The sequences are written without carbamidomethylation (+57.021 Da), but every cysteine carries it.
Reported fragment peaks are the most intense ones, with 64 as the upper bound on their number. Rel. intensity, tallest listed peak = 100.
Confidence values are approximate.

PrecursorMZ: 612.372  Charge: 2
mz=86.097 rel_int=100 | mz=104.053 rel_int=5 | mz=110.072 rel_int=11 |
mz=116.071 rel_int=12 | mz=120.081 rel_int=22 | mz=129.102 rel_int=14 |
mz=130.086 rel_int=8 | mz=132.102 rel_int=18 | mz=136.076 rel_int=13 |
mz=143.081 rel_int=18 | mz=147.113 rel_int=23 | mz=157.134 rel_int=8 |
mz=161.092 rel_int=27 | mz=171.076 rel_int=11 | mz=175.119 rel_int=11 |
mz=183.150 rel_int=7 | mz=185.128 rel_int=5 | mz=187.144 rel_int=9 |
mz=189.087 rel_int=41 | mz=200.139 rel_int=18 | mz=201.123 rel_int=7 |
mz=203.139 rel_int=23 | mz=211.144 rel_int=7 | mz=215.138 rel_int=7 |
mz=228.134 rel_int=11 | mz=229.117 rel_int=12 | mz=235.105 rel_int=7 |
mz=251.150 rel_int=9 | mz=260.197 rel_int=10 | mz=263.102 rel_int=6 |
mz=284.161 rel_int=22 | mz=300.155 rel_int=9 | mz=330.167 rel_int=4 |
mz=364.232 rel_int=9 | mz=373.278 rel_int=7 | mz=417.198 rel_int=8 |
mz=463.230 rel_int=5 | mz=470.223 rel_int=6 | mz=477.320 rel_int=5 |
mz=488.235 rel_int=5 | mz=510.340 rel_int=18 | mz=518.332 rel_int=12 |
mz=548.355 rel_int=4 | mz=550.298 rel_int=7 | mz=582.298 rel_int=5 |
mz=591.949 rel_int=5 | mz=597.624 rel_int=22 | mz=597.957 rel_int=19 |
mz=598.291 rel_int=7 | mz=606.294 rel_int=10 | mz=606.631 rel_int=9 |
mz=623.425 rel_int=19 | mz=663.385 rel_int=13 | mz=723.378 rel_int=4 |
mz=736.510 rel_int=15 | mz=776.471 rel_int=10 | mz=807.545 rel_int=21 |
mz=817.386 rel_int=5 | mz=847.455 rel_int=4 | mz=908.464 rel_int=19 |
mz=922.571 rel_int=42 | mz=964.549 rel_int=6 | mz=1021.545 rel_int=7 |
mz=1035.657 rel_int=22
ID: STLDAILHLLK
Confidence in the match: 99%
Elemental formula: C56H98N14O16; Monoisotopic mass: 1222.7285 Da; Source protein: Peroxisomal membrane protein PMP34 (PSYICH_LOCUS14525, A0A9P0GHZ6); Location: 53-63; Organism: Psylliodes chrysocephalus
Ions assigned: imm L/I (86.097), imm H (110.072), y1-H2O (129.102), y1-NH3 (130.086), y1 (147.113), int(AI-CO) (157.134), a2 (161.092), b2-H2O (171.076), int(AI) (185.128), int(TL-CO) (187.144), b2 (189.087), int(LD-CO) (201.123), int(TL) (215.138), int(LD) (229.117), int(LH) (251.150), y2 (260.197), b3-H2O (284.161), int(LDA) (300.155), int(TLD) (330.167), int(ILH) (364.232), y3 (373.278), b4 (417.198), b5-H2O (470.223), int(ILHL) (477.320), b5 (488.235), y4 (510.340), y9(2+) (518.332), y5 (623.425), y6 (736.510), y7 (807.545), y8 (922.571), b9 (964.549), y9 (1035.657)

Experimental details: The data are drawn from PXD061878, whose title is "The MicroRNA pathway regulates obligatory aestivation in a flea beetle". The material is from Psylliodes chrysocephalus. Conditions of this sample: material: whole body, adult females (pool of 4). Proteins were cut into peptides with trypsin. Mass spectrometer Q Exactive, fragmentation HCD.